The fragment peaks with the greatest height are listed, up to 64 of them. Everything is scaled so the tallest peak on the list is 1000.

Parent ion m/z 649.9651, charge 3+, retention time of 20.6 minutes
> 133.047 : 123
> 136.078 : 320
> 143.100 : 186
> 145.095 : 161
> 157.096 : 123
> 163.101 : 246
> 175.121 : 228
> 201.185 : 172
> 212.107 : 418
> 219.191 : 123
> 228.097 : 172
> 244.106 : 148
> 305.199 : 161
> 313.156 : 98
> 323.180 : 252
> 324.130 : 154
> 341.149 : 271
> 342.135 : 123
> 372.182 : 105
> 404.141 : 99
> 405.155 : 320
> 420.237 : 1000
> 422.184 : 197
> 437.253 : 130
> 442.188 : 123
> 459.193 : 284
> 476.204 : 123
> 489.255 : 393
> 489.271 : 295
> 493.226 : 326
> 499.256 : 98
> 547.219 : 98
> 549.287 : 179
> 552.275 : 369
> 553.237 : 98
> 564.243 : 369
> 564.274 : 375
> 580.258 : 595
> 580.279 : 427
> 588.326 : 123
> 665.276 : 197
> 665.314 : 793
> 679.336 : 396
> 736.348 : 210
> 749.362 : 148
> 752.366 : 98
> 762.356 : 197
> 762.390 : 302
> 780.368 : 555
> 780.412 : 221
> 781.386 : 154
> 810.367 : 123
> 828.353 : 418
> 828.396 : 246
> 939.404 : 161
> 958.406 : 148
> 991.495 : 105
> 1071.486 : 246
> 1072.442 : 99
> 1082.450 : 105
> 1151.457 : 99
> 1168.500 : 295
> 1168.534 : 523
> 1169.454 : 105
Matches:
1. [iTRAQ8plex]-DC[Carbamidomethyl]VTPNEYTAAC[Carbamidomethyl]SR [99%]
Modifications: an iTRAQ 8-plex tag on the N-terminus, carbamidomethylation on C2 and carbamidomethylation on C12
Calculated monoisotopic mass: 1946.8769 Da
Mass error: -1.8 ppm
Explained intensity: 42%
From protein: Vacuolar protein sorting-associated protein 28 homolog (TCP11L2, A0ABI7VT40)
Measured neutral mass: 1946.873 Da
Explained peaks: b1 at 420.24 | y6 at 665.31 | b2 at 580.28 | y7 at 828.35 | b3 at 679.34 | a2 at 552.28 | y4 at 493.23 | y3-17 at 405.16 | imm(Y) at 136.08 | b4-18 at 762.39 | y10 at 1168.50 | internal PNE at 341.15 | y1 at 175.12 | y3 at 422.18 | y8-18 at 939.40 | y4-17 at 476.20 | y7-18 at 810.37 | b6 at 991.50 | y10-17 at 1151.46 | internal TPN at 313.16 | y5-17 at 547.22

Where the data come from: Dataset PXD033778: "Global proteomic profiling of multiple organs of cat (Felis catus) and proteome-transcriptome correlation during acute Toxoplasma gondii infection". The sample was prepared from Felis catus. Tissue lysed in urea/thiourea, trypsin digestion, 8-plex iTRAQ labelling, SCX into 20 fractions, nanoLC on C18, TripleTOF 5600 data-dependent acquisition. Sample conditions: time: 7 days post-infection. The protein sample was treated with trypsin for digestion. Recorded on TripleTOF 5600.